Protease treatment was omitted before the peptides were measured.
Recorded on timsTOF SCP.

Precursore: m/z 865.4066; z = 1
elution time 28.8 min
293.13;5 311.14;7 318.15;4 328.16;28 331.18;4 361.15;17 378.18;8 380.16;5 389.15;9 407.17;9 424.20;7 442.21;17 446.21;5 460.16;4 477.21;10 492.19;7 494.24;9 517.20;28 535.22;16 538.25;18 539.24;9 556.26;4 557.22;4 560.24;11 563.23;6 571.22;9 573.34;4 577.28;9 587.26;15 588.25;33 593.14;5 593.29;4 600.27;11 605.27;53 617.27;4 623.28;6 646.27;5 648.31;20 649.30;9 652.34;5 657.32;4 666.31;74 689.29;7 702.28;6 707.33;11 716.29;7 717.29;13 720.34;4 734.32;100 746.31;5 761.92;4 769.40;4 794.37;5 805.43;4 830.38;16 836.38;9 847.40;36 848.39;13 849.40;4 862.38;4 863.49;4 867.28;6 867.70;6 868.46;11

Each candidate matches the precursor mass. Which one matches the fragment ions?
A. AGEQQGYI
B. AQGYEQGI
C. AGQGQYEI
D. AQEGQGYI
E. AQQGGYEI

It's E: AQQGGYEI.

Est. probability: 0.99
Labelled peaks: 328.16 b3, 442.21 b5, 538.25 y5, 577.28 a6, 587.26 b6-18, 588.25 b6-17, 605.27 b6, 648.31 y6-18, 649.30 y6-17, 666.31 y6, 717.29 b7-17, 734.32 b7, 794.37 y7, 847.40 prec-18, 848.39 prec-17, 849.40 prec-17 M+1